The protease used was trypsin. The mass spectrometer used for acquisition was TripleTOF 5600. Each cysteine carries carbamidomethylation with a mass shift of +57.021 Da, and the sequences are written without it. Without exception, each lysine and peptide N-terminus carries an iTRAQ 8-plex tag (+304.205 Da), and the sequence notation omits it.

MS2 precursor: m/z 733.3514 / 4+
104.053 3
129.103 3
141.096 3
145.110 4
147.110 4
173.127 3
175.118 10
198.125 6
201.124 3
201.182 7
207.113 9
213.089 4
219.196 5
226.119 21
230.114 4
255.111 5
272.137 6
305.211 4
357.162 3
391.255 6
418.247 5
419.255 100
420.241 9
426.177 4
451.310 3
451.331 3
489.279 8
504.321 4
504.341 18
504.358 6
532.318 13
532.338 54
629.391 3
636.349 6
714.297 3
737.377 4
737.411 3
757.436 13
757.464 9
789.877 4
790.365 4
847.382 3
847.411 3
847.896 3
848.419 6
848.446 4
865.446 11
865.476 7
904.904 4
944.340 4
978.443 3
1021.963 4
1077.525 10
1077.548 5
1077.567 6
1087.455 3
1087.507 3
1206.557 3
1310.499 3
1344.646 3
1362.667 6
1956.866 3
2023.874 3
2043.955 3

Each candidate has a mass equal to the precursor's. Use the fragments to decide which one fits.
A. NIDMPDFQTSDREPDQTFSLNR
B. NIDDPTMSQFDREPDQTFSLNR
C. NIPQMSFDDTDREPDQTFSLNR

Which one? C, NIPQMSFDDTDREPDQTFSLNR. b and y ions with a match: 9 for A, 9 for B and 17 for C.

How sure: 99%
Fragment annotation: y1 +R 175.118; y4 +SLN 489.279; y5 +F 636.349; y7 +QT 865.446; y9 +PD 1077.525; y10 +E 1206.557; y11 +R 1362.667; y13^2+ +TD 789.877; y14^2+ +D 847.382; y15^2+ +D 904.904; y16^2+ +F 978.443; y17^2+ +S 1021.963; y18^2+ +M 1087.455; b1 +N 419.255; b2 +I 532.338; b3 +P 629.391; b4 +Q 757.464; y2-NH3 272.137; y7-NH3 848.419; y11-H2O 1344.646; a1 391.255; a2 504.341; internal SL-CO 173.127; internal PQ-CO 198.125; internal SL 201.124; internal PD 213.089; internal PQ 226.119; internal QT 230.114; imm(M) 104.053; cleaved tag 305.211